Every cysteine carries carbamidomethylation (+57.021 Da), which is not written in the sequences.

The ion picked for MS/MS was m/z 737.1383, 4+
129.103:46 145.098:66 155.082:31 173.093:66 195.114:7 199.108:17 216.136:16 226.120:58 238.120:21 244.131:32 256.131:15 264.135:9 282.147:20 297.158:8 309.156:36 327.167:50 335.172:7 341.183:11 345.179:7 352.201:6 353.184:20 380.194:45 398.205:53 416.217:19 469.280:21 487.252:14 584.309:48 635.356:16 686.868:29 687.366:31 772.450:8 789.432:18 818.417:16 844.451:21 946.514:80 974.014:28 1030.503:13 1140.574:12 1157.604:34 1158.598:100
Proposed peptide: TAATAPPSSSKPGPPPQSKPN(+0.98)SSFRPPQK
Probability: 0.90
Formula: C129H205N37O42; Order not shown by the fragments: T1-A2, P6-K11, P12-Q17, S18-K19, P20-N21, F24-R25, P26-K29
Ions assigned: 129.103: y1-H2O, 145.098: a2, 155.082: b2-H2O, 173.093: b2, 195.114: int PP, 216.136: a3, 226.120: b3-H2O, 244.131: b3, 264.135: int PPS-H2O, 282.147: int PPS, 327.167: b4-H2O, 341.183: int KPN(+0.98), 345.179: b4, 353.184: int APPS, 398.205: b5-H2O, 416.217: b5, 469.280: y4, 487.252: int PSSSK, 584.309: int PPSSSK, 635.356: int PPPQSK, 687.366: y12 2+, 772.450: y6, 946.514: y8, 974.014: y18 2+, 1158.598: y10

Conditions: Sample organism: Homo sapiens. Which fragmentation method? HCD.